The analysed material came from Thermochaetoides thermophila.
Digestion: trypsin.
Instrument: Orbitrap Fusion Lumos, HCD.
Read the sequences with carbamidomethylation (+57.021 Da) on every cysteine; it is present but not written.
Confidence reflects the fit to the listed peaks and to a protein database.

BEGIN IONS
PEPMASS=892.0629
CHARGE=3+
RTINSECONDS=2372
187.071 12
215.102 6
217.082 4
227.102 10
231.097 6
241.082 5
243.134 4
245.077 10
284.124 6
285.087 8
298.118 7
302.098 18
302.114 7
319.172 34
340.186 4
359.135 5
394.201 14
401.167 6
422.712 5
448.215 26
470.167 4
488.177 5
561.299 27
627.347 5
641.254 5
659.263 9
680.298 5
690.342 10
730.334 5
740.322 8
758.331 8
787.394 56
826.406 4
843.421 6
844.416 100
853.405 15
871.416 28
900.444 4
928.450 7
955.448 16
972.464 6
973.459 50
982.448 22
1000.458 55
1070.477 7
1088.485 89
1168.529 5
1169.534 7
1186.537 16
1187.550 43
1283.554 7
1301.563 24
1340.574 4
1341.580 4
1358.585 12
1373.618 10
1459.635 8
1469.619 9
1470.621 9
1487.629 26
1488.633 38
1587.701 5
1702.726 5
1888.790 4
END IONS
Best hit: EEDERVLEWDGEVDEGPELEGSR
Posterior probability: 99%
Other possibilities: none found
Molecular formula: C111H168N30O47
Monoisotopic mass: 2673.1678 Da
Explained intensity: 94%
Cleavages seen: 16 of 22
Source protein: NADH-ubiquinone oxidoreductase-like protein (CTHT_0029890, G0S8H4)
Protein positions: 146-168
Protein's organism: Chaetomium thermophilum
Neutral mass: 2673.167 Da
Residues the ladder does not order: E1-R5, G21-R23
Matched peaks: y8 (844.42); y10 (1088.49); y7 (787.39); b8 (1000.46); y9 (973.46); y11 (1187.55); y14 (1488.63); y3 (319.17); b7 (871.42); y5 (561.30); b12 (1487.63); y4 (448.22); b10 (1301.56); b8-H2O (982.45); int. DGE (302.10); y9-H2O (955.45); b9 (1186.54); b7-H2O (853.41); y7^2 (394.20); int. GE (187.07); b11 (1358.59); int. ED (245.08); y13 (1373.62); y6 (690.34); int. PE (227.10); b12-H2O M+1 (1470.62); b5 (659.26); b12-H2O (1469.62); b6 (758.33); b6-H2O (740.32); a12 (1459.64); int. WD (302.11); b10-H2O (1283.55); y10-H2O (1070.48); b9-H2O M+1 (1169.53); a8 (972.46); a2 (231.10); int. VD (215.10); a7 (843.42); int. EGP (284.12); int. DGEV (401.17); int. WDG (359.14); a6 (730.33); int. EWDG (488.18); y8^2 (422.71); b2-H2O (241.08); b5-H2O (641.25); b9-H2O (1168.53); int. PEL (340.19); int. LE (243.13); y8-H2O (826.41); b11-H2O M+1 (1341.58); int. ED-CO (217.08); b11-H2O (1340.57)